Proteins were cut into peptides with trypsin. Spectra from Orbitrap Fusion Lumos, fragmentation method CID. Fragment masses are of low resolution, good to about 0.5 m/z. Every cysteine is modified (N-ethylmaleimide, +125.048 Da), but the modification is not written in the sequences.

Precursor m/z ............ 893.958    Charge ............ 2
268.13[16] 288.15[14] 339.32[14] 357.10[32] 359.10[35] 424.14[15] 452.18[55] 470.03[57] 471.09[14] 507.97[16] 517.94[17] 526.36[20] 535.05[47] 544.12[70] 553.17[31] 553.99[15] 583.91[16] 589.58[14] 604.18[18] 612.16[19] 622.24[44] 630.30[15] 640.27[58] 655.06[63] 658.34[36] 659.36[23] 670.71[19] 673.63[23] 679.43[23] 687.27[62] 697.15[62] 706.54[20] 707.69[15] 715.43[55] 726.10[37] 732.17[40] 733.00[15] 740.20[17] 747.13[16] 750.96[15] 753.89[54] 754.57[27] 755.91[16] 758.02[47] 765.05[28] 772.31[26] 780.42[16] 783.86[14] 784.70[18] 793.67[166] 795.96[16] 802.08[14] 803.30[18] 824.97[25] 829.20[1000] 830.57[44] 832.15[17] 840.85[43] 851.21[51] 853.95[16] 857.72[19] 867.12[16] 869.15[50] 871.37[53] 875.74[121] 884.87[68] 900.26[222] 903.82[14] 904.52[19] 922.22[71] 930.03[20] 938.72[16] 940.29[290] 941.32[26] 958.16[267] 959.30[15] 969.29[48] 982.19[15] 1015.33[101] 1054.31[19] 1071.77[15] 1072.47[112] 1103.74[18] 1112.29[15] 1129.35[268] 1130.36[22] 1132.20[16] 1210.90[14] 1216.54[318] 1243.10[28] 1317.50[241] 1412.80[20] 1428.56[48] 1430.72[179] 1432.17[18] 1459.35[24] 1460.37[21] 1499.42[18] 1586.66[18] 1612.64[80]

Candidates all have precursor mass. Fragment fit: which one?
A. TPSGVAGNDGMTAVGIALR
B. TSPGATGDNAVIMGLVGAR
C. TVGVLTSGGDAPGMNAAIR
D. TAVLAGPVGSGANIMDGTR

C, TVGVLTSGGDAPGMNAAIR.

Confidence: 99%
Identified fragments:
b4 357.10
y3 359.10
b5-H2O 452.18
b5 470.03
b5 isotope 471.09
y5 544.12
b6-H2O 553.17
b6-H2O isotope 553.99
b7-H2O 640.27
b7 658.34
a8 687.27
b8-H2O 697.15
y7 732.17
y7 isotope 733.00
b9 772.31
y17 2+ 793.67
y8 829.20
b10-H2O 869.15
parent-H2O 2+ 884.87
y9 900.26
b11-H2O 940.29
b11-H2O isotope 941.32
b11 958.16
b11 isotope 959.30
y10 1015.33
y11 1072.47
y12 1129.35
y12 isotope 1130.36
y13 1216.54
y14 1317.50
b16 1428.56
y15 1430.72
b18 1612.64